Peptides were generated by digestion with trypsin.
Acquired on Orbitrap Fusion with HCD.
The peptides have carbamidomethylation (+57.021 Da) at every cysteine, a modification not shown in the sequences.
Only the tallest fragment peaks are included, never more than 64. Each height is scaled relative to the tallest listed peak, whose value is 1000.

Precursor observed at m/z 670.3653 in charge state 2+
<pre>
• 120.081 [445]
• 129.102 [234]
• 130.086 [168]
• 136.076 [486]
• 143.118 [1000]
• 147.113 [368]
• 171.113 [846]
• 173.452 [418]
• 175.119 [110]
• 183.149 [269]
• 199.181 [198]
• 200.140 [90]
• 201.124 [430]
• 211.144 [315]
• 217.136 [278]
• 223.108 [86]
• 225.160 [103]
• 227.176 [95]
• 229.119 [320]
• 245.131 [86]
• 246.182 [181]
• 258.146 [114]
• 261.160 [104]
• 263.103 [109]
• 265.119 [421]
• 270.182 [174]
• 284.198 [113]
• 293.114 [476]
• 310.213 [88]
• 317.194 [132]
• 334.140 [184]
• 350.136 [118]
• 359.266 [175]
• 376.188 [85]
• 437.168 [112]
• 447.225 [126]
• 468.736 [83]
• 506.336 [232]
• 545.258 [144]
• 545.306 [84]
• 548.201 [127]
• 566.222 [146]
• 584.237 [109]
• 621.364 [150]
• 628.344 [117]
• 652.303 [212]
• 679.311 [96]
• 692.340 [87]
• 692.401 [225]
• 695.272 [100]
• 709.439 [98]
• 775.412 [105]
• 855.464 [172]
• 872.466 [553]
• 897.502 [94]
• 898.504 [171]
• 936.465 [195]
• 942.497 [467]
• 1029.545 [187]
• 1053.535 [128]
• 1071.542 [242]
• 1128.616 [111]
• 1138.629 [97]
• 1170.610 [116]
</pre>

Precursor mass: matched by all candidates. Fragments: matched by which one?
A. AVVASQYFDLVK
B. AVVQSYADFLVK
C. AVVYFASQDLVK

B = AVVQSYADFLVK. For the b and y ions, the match counts are 6 for A, 10 for B and 5 for C.

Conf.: 99%
Explained peaks: 120.081 is Imm-F, 129.102 is y1-18, 130.086 is y1-17, 136.076 is Imm-Y, 143.118 is a2, 147.113 is y1, 171.113 is b2, 246.182 is y2, 270.182 is b3, 334.140 is int. ADF, 350.136 is int. YAD, 359.266 is y3, 376.188 is int. DFL, 437.168 is int. SYAD, 447.225 is int. ADFL, 506.336 is y4, 621.364 is y5, 692.401 is y6, 855.464 is y7, 942.497 is y8, 1053.535 is y9-17
Probably co-isolated: YEIPFM[Oxidation]LDAAR, charge 2, m/z 671.33; its peaks: 175.119 is y1, 293.114 is b2, 317.194 is y3, 545.306 is y5, 692.340 is y6, 936.465 is y8